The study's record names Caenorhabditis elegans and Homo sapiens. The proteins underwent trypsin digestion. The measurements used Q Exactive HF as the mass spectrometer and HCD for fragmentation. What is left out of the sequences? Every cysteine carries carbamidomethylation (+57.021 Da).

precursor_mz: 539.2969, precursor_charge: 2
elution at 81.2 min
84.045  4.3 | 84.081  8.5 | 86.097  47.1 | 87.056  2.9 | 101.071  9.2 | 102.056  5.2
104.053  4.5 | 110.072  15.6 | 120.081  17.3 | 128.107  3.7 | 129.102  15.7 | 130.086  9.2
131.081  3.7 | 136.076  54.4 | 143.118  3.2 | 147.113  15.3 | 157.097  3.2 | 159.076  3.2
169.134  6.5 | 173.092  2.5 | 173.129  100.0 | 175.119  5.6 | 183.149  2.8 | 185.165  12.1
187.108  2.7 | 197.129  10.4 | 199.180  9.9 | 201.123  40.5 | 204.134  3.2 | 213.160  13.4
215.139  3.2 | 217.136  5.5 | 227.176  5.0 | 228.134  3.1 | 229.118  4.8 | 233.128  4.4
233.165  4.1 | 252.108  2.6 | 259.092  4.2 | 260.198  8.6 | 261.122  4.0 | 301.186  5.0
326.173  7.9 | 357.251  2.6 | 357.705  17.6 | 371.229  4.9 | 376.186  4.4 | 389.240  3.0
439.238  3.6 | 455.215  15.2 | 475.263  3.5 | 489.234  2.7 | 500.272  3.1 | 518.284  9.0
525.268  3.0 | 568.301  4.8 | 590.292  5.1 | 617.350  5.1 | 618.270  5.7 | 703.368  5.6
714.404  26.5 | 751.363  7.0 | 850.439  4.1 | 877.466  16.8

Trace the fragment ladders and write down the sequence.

The precursor's neutral mass is 1076.579 Da, given m/z 539.2969 and charge 2+.

y-ion series, C-terminus onward, starting at 19.018 (water plus a proton):
y1 147.113: +128.095 = K
y2 260.198: +113.085 = L/I
y3 389.240: +129.042 = E
y4 518.284: +129.044 = E
y5 617.350: +99.066 = V
y6 714.404: +97.054 = P
y7 877.466: +163.062 = Y
Gap between the last y ion and the whole peptide (MH+): 200.12 = a gap consistent with L/I + S, or T + V

From these steps alone: {200.12}YPVEELK. Each L may be isoleucine.

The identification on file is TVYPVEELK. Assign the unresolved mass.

200.12: TV, 200.116 by calculation
Calculated mass 1076.575 Da; observed 1076.579 Da.

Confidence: high
Annotated peaks: {"a2+": 173.129, "imm. Y": 136.076, "imm. L/I": 86.097, "b2+": 201.123, "y6+": 714.404, "y6++": 357.705, "y7+": 877.466, "y1-H2O+": 129.102, "y1+": 147.113, "PVEE internal": 455.215, "PV internal": 197.129, "y1-NH3+": 130.086, "y4+": 518.284, "y2+": 260.198, "imm. K-NH3": 84.081, "PVE internal": 326.173, "PV-CO internal": 169.134, "imm. E": 102.056, "y5+": 617.350, "y3-H2O+": 371.229, "PVEEL internal": 568.301, "VE internal": 229.118, "YP-CO internal": 233.128, "imm. E-H2O": 84.045, "EE internal": 259.092, "YP internal": 261.122, "y7++": 439.238, "y4-H2O+": 500.272, "y3+": 389.240, "YPVE internal": 489.234}